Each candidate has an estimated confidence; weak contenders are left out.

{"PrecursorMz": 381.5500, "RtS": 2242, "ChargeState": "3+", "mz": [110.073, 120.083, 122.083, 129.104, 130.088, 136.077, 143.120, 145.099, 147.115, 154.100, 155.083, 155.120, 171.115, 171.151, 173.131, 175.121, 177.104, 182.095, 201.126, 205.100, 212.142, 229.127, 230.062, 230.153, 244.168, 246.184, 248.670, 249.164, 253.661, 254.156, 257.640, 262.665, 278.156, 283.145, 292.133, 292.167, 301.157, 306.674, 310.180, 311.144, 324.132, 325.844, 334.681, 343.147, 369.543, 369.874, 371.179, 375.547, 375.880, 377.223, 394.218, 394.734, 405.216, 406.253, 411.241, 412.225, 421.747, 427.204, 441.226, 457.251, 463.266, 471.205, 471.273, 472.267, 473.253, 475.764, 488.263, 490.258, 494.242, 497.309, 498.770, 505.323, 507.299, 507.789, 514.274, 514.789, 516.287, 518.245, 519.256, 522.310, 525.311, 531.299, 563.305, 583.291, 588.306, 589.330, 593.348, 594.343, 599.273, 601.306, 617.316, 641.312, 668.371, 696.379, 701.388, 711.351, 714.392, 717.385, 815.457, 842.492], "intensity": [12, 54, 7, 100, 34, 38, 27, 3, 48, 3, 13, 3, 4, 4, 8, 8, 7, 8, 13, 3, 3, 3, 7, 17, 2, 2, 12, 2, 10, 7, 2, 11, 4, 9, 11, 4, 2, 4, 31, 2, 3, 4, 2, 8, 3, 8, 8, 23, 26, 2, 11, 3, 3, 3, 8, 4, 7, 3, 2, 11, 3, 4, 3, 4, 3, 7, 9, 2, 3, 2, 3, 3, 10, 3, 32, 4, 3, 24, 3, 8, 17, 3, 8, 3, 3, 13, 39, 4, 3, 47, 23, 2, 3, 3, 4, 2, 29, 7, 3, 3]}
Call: (carb)-AWKIKYYK (0.55); alternatively something else (0.45)
Peaks accounted for:
* 130.088 = y1-NH3
* 136.077 = immonium Y
* 147.115 = y1
* 292.167 = y2-H2O
* 310.180 = y2
* 375.547 = p-H2O 3+
* 375.880 = p-NH3 3+
* 490.258 = b7-NH3 2+
* 498.770 = b7 2+
* 815.457 = b6-H2O

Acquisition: Material from Homo sapiens was analysed. Enzymatic digestion was performed using trypsin. Which fragmentation method? HCD.